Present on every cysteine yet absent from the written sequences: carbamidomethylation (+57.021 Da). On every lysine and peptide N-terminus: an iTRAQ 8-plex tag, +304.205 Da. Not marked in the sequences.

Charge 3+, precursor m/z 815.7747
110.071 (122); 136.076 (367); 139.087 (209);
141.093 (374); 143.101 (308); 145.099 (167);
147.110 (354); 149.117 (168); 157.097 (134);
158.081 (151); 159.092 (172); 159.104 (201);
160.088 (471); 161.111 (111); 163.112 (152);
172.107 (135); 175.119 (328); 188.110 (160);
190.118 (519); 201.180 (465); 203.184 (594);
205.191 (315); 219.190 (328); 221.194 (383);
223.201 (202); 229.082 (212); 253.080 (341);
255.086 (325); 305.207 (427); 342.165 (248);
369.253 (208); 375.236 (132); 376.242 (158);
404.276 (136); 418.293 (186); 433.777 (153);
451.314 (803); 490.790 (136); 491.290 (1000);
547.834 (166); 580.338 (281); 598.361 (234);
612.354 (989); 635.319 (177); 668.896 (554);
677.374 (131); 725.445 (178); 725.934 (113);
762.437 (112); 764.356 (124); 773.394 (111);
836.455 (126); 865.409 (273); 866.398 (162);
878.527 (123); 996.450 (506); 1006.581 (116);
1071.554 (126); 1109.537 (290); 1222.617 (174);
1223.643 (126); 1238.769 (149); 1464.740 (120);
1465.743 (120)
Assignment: KEDLELIMTEMEISR
ID confidence: 99%
Monoisotopic mass: 2444.3116 Da
Matched intensity: 32%
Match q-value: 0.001
Observed mass: 2444.302 Da
Order not shown by the fragments: M11-E12, I13-S14
Ions assigned:
491.290 b3++
612.354 b5++
668.896 b6++
996.450 y8+
175.119 y1+
1109.537 y9+
865.409 y7+
369.253 b1++
725.445 b7++
635.319 y5+
1222.617 y10+
547.834 b4++
433.777 b2++
375.236 y3+
764.356 y6+
1464.740 y12+
1465.743 y12+ M+1

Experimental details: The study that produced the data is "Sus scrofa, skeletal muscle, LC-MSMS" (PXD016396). The sample was prepared from Sus scrofa domesticus. Enzyme used for proteolysis: trypsin. Acquisition: HCD on Orbitrap Fusion.